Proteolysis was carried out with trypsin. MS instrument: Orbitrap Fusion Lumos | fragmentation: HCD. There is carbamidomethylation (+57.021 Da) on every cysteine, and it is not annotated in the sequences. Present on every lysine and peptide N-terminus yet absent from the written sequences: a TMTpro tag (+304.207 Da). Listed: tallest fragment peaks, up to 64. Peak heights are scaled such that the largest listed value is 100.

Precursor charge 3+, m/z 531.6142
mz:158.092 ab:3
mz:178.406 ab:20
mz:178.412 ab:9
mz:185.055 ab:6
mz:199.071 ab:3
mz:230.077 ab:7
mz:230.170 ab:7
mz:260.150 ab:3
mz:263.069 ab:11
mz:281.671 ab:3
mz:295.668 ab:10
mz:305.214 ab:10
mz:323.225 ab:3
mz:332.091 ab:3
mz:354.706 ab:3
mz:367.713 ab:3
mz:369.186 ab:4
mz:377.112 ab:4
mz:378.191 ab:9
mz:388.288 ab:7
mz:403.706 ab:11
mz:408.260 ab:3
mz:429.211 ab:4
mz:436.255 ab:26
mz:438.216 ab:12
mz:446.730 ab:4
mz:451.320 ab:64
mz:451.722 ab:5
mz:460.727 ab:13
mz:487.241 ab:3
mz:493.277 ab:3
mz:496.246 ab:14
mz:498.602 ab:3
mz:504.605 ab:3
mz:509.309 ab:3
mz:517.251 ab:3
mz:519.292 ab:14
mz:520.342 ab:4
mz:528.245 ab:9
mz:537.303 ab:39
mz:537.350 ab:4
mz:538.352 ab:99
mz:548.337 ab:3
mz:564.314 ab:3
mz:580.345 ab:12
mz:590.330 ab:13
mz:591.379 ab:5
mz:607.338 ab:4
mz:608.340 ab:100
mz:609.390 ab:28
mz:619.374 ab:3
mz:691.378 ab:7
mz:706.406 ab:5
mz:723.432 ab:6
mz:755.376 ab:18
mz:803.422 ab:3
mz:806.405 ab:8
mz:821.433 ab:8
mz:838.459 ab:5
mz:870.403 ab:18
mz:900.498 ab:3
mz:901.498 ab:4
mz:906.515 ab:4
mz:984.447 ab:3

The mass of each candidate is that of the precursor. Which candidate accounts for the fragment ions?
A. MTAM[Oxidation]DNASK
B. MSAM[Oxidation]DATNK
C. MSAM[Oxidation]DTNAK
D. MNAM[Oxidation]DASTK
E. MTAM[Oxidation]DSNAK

It's A: MTAM[Oxidation]DNASK. b and y ions with a match: 11 for A, 2 for B, 2 for C, 2 for D and 8 for E.

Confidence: 99%
Fragment annotation:
mz,ion
230.077,int(DN)
263.069,int(M[Oxidation]D)
305.214,tag ion
377.112,int(M[Oxidation]DN)
408.260,a1
436.255,b1
451.320,y1
509.309,a2
519.292,b2-H2O
520.342,y2-H2O
537.303,b2
538.352,y2
580.345,a3
590.330,b3-H2O
591.379,y3-H2O
608.340,b3
609.390,y3
691.378,b4-CH4SO
706.406,y4-NH3
723.432,y4
755.376,b4
806.405,b5-CH4SO
821.433,y5-NH3
838.459,y5
870.403,b5
984.447,b6